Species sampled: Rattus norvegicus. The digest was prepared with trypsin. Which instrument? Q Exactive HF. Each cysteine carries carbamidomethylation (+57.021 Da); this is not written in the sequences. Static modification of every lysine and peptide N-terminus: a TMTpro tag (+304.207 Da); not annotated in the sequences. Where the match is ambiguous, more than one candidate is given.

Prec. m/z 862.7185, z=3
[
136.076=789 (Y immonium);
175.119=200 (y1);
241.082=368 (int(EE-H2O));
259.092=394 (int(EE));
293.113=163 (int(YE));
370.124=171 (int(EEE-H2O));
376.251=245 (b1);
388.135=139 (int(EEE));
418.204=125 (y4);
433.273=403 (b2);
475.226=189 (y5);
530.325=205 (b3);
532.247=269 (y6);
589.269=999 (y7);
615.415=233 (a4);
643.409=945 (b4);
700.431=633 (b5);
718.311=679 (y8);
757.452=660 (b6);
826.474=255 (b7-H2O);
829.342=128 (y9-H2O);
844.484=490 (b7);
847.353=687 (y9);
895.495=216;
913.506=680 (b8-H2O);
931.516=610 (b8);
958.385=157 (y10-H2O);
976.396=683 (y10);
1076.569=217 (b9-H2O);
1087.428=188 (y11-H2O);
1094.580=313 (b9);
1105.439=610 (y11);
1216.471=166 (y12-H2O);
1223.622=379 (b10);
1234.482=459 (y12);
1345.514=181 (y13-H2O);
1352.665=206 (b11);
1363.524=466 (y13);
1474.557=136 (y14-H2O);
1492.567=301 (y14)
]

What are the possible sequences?
AGPLGGSSYEEEEEEEGGGGGER (99%)

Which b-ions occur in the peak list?
b1, b2, b3, b4, b5, b6, b7, b8, b9, b10 and b11.

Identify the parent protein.
Nectin-1 (Nectin1, A6J3U6), residues 427 to 449; number of other genes with the same peptide: 2.

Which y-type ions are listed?
y1, y4, y5, y6, y7, y8, y9, y10, y11, y12, y13 and y14.